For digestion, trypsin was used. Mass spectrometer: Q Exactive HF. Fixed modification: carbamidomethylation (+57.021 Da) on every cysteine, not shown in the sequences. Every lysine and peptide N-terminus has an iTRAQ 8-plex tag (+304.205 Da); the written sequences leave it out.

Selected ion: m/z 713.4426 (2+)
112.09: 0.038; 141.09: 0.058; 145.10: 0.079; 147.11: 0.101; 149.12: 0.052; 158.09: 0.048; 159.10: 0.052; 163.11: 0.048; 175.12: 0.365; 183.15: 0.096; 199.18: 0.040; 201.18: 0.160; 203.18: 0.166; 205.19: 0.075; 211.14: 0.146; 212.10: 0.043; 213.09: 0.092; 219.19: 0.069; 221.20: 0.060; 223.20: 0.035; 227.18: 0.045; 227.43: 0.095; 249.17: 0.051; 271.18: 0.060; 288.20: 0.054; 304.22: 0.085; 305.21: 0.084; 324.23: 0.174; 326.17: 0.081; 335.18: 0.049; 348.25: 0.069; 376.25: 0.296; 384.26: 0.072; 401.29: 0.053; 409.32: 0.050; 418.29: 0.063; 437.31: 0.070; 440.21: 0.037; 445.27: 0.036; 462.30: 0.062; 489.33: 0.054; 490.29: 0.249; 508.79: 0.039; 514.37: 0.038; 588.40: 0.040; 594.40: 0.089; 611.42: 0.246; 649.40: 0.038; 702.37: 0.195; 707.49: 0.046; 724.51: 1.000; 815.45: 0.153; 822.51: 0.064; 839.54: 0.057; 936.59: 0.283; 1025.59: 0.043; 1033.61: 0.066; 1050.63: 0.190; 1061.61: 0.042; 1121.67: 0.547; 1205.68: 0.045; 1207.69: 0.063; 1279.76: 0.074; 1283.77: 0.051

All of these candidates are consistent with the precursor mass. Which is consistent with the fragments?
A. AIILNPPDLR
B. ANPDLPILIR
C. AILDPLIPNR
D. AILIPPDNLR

Pick B, ANPDLPILIR.

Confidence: high, 99%
Labelled peaks:
- 175.12: y1
- 288.20: y2
- 401.29: y3
- 514.37: y4
- 611.42: y5
- 724.51: y6
- 839.54: y7
- 936.59: y8
- 1050.63: y9
- 376.25: b1
- 490.29: b2
- 702.37: b4
- 815.45: b5
- 1025.59: b7
- 158.09: y1-NH3
- 271.18: y2-NH3
- 384.26: y3-NH3
- 594.40: y5-NH3
- 707.49: y6-NH3
- 822.51: y7-NH3
- 1033.61: y9-NH3
- 1121.67: b8-NH3
- 348.25: a1
- 462.30: a2
- 183.15: internal LP-CO
- 199.18: internal IL-CO
- 211.14: internal LP
- 212.10: internal NP
- 213.09: internal PD
- 227.18: internal IL
- 324.23: internal LPI
- 326.17: internal PDL
- 437.31: internal LPIL
- 440.21: internal NPDL
- 112.09: immonium R-NH3